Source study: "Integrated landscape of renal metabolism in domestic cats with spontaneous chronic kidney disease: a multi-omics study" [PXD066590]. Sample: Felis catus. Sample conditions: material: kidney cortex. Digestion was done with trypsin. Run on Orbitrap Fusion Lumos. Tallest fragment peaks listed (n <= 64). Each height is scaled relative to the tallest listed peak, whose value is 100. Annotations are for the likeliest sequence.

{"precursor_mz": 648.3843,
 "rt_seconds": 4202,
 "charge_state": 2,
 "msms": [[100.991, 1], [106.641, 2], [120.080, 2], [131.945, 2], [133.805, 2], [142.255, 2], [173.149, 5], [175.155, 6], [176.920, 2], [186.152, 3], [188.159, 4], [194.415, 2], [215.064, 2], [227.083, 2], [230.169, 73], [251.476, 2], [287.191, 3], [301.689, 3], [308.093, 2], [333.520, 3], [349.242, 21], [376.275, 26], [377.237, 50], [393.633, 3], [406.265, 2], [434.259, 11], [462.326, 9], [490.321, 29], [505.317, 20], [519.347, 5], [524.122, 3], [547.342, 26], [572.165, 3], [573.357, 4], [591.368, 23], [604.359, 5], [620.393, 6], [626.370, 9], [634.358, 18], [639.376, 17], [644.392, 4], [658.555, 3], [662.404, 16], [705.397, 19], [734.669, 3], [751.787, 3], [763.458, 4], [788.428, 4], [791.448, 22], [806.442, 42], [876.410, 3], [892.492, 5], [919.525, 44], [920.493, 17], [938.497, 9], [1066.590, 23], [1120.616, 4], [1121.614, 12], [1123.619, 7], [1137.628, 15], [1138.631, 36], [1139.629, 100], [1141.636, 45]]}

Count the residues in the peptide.
7 residues in total.

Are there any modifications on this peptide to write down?
Yes. Reportable: a TMT 6/10/11-plex tag on the N-terminus and a TMT 6/10/11-plex tag on K7.

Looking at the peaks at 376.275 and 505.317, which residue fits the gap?
The spacing comes out at 129.042. That corresponds to glutamate (E), residue mass 129.043.

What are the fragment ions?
{"376.275": "y1 +K[+229.1629]", "505.317": "y2 +E", "634.358": "y3 +E", "705.397": "y4 +A", "806.442": "y5 +T", "919.525": "y6 +L", "377.237": "b1 +[+229.1629]-F", "490.321": "b2 +L", "591.368": "b3 +T", "662.404": "b4 +A", "791.448": "b5 +E", "920.493": "b6 +E", "788.428": "y5-H2O", "573.357": "b3-H2O", "644.392": "b4-H2O", "349.242": "a1", "462.326": "a2", "892.492": "a6", "639.376": "prec-H2O^2+", "120.080": "immonium F", "230.169": "tag ion"}

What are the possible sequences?
[+229.1629]-FLTAEEK[+229.1629]
P(correct): 99%

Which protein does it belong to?
Hemoglobin subunit beta-A/B (HBB, P07412), residues 2 to 8.

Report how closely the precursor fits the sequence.
Computed m/z 648.3842, giving +0.2 ppm error.

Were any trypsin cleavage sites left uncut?
There are none.